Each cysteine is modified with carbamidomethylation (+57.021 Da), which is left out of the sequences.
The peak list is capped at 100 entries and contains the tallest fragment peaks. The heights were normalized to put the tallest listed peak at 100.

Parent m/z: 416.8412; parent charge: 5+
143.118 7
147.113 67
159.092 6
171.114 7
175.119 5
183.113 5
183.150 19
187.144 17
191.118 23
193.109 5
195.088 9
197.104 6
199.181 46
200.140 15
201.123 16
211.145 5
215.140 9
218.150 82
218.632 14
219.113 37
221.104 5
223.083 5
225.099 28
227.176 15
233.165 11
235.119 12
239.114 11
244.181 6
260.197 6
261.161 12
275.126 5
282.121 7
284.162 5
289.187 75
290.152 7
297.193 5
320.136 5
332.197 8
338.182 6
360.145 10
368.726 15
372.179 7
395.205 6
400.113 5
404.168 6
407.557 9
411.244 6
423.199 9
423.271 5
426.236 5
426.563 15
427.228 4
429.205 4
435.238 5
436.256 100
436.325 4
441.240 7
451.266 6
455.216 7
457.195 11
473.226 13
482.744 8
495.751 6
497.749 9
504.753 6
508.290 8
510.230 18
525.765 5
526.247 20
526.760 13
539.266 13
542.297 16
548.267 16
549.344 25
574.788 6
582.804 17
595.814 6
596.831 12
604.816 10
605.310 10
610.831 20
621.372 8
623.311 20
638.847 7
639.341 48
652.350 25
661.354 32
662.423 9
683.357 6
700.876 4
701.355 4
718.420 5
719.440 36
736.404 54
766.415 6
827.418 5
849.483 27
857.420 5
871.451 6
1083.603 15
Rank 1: LISHGIDIPHHTPLIFAAK
Probability correct: 99%
PTMs: none | Elemental formula: C98H154N26O24 | Intensity explained: 66% | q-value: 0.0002
Ion assignments:
y1	147.113
y2	218.150
y3	289.187
y4	436.256
y4 2+	218.632
y5	549.344
y6	662.423
b2	227.176
b4	451.266
b5	508.290
b6	621.372
b7	736.404
b8	849.483
b10	1083.603
b10 2+	542.297
b11 2+	610.831
b11 3+	407.557
b12 2+	661.354
b12 3+	441.240
y2-H2O	200.140
y2-NH3	201.123
b12-H2O 2+	652.350
b13-H2O 2+	700.876
a2	199.181
a4	423.271
int. GI-CO	143.118
int. GI	171.114
int. IP-CO	183.150
int. FA-CO	191.118
int. HG	195.088
int. SH-CO	197.104
int. IP	211.145
int. FA	219.113
int. HT-H2O	221.104
int. SH	225.099
int. IF-CO	233.165
int. PH	235.119
int. HT	239.114
int. IF	261.161
int. HH	275.126
int. SHG	282.121
int. FAA	290.152
int. IFA	332.197
int. ISH	338.182
int. PHH	372.179
int. ISHG	395.205
int. HGID	423.199
int. PHHT	473.226

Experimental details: The study's record names Caenorhabditis elegans and Homo sapiens. The digest was prepared with trypsin. Acquisition details: instrument Q Exactive HF, fragmentation HCD.